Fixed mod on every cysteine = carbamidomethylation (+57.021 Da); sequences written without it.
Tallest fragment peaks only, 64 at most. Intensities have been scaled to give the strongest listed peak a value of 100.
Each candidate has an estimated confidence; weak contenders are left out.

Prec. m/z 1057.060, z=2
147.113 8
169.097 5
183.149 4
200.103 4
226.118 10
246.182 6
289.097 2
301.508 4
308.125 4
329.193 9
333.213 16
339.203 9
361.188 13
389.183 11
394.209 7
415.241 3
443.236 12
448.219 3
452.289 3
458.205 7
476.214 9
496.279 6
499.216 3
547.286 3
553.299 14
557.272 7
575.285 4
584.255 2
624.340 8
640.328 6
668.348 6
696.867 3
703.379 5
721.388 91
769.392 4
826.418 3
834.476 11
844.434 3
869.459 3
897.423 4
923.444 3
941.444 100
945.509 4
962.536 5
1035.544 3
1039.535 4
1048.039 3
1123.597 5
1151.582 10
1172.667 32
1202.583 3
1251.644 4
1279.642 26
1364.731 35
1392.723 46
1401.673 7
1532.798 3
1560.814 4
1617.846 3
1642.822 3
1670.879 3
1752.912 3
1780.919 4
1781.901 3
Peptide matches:
  TARNPQTGDPIQIPAGYSVK - confident
Chemical formula: C92H149N27O30
Monoisotopic mass: 2112.0964 Da
Bonds covered: 15 of 19
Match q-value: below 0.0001
Order taken from the database: T1-R3, P5-Q6, P10-I11
Fragment annotation:
147.113 8 y(1)
169.097 5 int. PA
183.149 4 ?
200.103 4 ?
226.118 10 int. PQ
246.182 6 y(2)
289.097 2 ?
301.508 4 ?
308.125 4 int. GYS
329.193 9 b(3)
333.213 16 y(3)
339.203 9 int. PIQ
361.188 13 ?
389.183 11 int. PAGY
394.209 7 ?
415.241 3 a(4)
443.236 12 b(4)
448.219 3 ?
452.289 3 int. PIQI
458.205 7 ?
476.214 9 int. PAGYS
496.279 6 y(4)
499.216 3 int. PQTGD
547.286 3 ?
553.299 14 y(5)
557.272 7 ?
575.285 4 int. PAGYSV
584.255 2 ?
624.340 8 y(6)
640.328 6 b(12)^2+
668.348 6 b(6)
696.867 3 b(13)^2+
703.379 5 y(7)-18
721.388 91 y(7)
769.392 4 b(7)
826.418 3 b(8)
834.476 11 y(8)
844.434 3 ?
869.459 3 ?
897.423 4 ?
923.444 3 b(9)-18
941.444 100 b(9)
945.509 4 y(9)-17
962.536 5 y(9)
1035.544 3 ?
1039.535 4 ?
1048.039 3 ?
1123.597 5 ?
1151.582 10 b(11)
1172.667 32 y(11)
1202.583 3 ?
1251.644 4 a(12)
1279.642 26 b(12)
1364.731 35 a(13)
1392.723 46 b(13)
1401.673 7 ?
1532.798 3 ?
1560.814 4 b(15)
1617.846 3 b(16)
1642.822 3 ?
1670.879 3 y(16)
1752.912 3 a(17)
1780.919 4 b(17)
1781.901 3 ?

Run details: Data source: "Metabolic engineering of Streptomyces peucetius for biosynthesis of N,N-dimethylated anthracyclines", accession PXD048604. Sample from Streptomyces peucetius subsp. caesius. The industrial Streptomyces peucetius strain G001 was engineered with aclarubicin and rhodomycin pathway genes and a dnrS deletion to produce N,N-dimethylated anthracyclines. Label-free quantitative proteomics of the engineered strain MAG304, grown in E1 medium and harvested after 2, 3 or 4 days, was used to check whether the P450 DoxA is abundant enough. Proteins were subjected to digestion with trypsin. Peptides were fragmented with HCD and the spectra were recorded on Q Exactive HF.